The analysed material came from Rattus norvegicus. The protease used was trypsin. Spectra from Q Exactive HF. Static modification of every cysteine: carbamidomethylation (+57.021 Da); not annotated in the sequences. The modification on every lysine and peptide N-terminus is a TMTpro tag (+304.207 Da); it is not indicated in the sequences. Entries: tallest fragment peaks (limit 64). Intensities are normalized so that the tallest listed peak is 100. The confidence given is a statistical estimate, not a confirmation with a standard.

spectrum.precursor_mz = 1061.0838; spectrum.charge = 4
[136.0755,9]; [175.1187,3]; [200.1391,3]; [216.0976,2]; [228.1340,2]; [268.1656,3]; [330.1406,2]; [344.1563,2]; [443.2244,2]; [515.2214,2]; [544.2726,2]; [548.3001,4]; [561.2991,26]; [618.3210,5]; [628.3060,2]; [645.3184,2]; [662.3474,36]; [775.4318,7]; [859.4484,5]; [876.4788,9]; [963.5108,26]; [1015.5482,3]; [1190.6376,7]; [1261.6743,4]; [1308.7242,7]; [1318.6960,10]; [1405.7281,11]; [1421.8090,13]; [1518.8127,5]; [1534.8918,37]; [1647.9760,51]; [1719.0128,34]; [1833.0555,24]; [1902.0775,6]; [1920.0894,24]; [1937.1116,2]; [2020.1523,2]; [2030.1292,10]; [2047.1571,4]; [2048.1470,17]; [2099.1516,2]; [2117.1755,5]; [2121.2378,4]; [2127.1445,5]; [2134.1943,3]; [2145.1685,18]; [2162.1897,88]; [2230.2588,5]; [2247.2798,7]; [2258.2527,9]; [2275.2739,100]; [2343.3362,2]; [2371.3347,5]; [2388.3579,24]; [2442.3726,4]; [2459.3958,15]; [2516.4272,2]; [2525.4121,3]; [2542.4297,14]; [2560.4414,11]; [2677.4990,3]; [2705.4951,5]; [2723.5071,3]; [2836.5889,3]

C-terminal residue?
Arginine, R.

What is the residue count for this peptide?
Its length is 37 residues.

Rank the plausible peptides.
NEPVDRPPVLLIANSQNILATYLSGAQVSTITPTSTR
Confidence: 99%

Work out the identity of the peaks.
- Imm-Y, 136.0755
- y1, 175.1187
- internal NI-CO, 200.1391
- internal SQ, 216.0976
- internal NI, 228.1340
- internal NSQ, 330.1406
- internal SGAQ, 344.1563
- internal SQNI, 443.2244
- y5-NH3, 544.2726
- b2, 548.3001
- y5, 561.2991
- y6-NH3, 645.3184
- y6, 662.3474
- y7, 775.4318
- b5, 859.4484
- y8, 876.4788
- y9, 963.5108
- b6, 1015.5482
- y11, 1190.6376
- y12, 1261.6743
- b9, 1308.7242
- y13, 1318.6960
- y14, 1405.7281
- b10, 1421.8090
- y15, 1518.8127
- b11, 1534.8918
- b12, 1647.9760
- b13, 1719.0128
- b14, 1833.0555
- b15-H2O, 1902.0775
- b15, 1920.0894
- a16, 2020.1523
- b16-H2O, 2030.1292
- b16, 2048.1470
- a17, 2134.1943
- b17-NH3, 2145.1685
- b17, 2162.1897
- a18, 2247.2798
- b18-NH3, 2258.2527
- b18, 2275.2739
- b19-NH3, 2371.3347
- b19, 2388.3579
- b20-NH3, 2442.3726
- b20, 2459.3958
- b21-H2O, 2542.4297
- b21, 2560.4414
- b22-H2O, 2705.4951
- b22, 2723.5071
- b23, 2836.5889

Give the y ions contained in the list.
y1, y5, y6, y7, y8, y9, y11, y12, y13, y14 and y15.

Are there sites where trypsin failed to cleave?
It has none.